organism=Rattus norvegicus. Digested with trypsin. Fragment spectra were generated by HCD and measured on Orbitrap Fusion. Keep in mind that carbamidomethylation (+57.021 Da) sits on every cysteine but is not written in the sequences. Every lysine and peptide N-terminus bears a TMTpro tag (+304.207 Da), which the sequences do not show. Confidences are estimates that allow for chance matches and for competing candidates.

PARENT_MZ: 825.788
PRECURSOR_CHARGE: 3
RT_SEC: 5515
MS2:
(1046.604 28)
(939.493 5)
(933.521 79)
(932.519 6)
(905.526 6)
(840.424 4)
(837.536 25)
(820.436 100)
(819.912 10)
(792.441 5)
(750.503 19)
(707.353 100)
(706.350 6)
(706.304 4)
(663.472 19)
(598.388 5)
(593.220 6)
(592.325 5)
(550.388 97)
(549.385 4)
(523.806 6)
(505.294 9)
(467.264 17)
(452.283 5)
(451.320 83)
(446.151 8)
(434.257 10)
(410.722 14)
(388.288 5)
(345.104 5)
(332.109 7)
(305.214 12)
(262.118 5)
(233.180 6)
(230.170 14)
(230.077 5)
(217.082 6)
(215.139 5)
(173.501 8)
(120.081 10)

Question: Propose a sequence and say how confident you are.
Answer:
* EASDIILTDDNFSSIVK (99%)

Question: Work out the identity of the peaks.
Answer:
| m/z | ion |
|---|---|
| 820.436 | b5 |
| 707.353 | b4 |
| 550.388 | y2 |
| 451.320 | y1 |
| 933.521 | b6 |
| 1046.604 | b7 |
| 837.536 | y5 |
| 663.472 | y3 |
| 750.503 | y4 |
| 305.214 | cleaved tag |
| 434.257 | b1 |
| 120.081 | imm F |
| 505.294 | b2 |
| 446.151 | internal-TDDN |
| 332.109 | internal-TDD |
| 905.526 | a6 |
| 217.082 | internal-TD |
| 792.441 | a5 |
| 262.118 | internal-NF |
| 592.325 | b3 |
| 345.104 | internal-DDN |
| 215.139 | internal-LT |
| 230.077 | internal-DN |

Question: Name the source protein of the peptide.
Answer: Plasma membrane calcium-transporting ATPase 2 (Atp2b2, P11506), residues 847 to 863.

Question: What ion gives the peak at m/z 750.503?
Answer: m/z 750.503 is identified as y4, representing the last 4 residues (SIVK), charge 1+.